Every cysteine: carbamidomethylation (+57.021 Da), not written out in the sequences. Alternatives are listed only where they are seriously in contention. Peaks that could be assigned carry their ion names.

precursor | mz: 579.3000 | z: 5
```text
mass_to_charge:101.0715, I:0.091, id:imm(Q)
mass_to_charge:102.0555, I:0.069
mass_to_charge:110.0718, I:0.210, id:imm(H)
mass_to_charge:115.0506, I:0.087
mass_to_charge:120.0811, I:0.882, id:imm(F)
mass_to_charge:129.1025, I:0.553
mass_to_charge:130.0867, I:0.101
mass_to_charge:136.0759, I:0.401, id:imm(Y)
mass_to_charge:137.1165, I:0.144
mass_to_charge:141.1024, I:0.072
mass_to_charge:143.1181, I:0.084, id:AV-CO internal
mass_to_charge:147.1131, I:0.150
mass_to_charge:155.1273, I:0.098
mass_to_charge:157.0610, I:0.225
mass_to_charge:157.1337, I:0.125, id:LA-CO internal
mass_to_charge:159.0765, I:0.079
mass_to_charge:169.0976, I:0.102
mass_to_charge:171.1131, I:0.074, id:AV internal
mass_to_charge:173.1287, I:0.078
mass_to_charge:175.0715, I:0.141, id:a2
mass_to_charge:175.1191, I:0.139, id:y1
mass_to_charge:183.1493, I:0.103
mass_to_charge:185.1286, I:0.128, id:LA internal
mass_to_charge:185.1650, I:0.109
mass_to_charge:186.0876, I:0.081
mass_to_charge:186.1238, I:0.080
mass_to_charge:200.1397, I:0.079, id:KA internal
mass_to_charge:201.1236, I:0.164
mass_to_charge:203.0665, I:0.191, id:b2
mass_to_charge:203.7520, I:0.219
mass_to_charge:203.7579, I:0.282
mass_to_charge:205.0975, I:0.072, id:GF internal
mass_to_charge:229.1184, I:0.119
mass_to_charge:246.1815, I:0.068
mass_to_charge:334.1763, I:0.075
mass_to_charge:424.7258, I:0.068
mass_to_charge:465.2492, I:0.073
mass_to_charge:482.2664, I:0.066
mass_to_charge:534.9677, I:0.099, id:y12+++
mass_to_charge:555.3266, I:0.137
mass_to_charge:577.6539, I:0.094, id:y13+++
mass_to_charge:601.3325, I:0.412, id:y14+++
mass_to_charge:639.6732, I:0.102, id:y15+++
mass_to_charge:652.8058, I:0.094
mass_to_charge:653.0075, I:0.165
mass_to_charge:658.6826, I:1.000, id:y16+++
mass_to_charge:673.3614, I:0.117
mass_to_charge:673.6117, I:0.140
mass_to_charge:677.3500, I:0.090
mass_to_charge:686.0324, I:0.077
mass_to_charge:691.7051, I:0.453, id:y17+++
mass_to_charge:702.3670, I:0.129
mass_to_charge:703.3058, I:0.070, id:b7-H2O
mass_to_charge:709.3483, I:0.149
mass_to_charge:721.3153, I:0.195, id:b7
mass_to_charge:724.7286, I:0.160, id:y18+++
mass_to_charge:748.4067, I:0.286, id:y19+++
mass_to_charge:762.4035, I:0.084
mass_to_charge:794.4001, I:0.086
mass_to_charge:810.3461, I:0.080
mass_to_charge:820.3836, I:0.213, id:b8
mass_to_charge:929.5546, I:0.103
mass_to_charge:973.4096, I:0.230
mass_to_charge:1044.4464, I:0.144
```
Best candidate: SDDGFKAVVGDAQYHHFRHRLPLAR (prob. 90%)
Monoisotopic mass: 2891.4692 Da
From protein: Galectin-7 (LGALS7, P47929)
Organism: Homo sapiens

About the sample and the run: The specimen is from Homo sapiens. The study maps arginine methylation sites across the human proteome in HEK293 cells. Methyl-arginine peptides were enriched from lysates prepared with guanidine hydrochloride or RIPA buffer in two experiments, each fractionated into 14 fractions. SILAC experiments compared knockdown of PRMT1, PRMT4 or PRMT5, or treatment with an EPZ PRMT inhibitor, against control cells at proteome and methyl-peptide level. Fragmentation: HCD.